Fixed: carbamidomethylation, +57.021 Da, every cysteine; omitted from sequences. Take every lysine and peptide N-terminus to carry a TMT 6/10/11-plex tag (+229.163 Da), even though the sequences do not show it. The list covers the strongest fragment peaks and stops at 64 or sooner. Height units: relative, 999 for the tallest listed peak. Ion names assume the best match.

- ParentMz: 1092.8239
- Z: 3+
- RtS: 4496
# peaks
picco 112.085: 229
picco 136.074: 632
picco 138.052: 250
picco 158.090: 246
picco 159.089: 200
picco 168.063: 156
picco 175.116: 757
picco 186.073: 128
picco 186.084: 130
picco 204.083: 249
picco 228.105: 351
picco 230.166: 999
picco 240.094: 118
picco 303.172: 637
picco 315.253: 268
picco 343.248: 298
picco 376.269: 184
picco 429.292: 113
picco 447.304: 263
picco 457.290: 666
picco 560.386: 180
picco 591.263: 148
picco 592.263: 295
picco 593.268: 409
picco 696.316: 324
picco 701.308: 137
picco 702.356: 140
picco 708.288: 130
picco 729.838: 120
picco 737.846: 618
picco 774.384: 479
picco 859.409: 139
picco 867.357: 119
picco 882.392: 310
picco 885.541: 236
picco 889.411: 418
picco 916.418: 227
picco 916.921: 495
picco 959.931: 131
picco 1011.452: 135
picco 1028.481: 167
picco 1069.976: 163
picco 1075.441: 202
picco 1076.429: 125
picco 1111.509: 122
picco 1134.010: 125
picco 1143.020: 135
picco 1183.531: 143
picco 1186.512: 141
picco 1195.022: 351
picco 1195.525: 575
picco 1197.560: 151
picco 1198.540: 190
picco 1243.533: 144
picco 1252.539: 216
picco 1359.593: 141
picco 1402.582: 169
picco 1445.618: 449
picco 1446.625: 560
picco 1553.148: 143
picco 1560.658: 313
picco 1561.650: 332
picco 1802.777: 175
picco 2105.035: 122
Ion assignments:
175.116,y1
303.172,y2
696.316,y5
882.392,y6
1195.525,y9
1445.618,y11
1560.658,y12
1802.777,y14
343.248,b1
457.290,b2
774.384,b4
889.411,b5
737.846,b10²⁺
916.418,b13²⁺
959.931,b14²⁺
1069.976,b16²⁺
1134.010,b17²⁺
158.090,y1-NH3
1243.533,y20-NH3²⁺
1028.481,b6-NH3
315.253,a1
429.292,a2
112.085,imm(R-NH3)
136.074,imm(Y)
159.089,imm(W)
230.166,tag ion
916.921,b13²⁺ iso1
1446.625,y11 iso1
1561.650,y12 iso1
Sequence: LNW(ox)DDRTVNDLEDSYGQQWTYEQR - uncertain
Neutral mass: 3275.450 Da

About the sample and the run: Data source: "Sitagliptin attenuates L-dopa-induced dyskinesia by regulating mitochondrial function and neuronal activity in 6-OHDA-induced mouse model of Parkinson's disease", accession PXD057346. The sample was prepared from Mus musculus. Conditions of this sample: run type: fraction series; material: striatum; mixed conditions: vehicle + L-dopa and sitagliptin + L-dopa; fraction: fraction 05. The digest was prepared with trypsin. Acquired on Orbitrap Exploris 240 with HCD.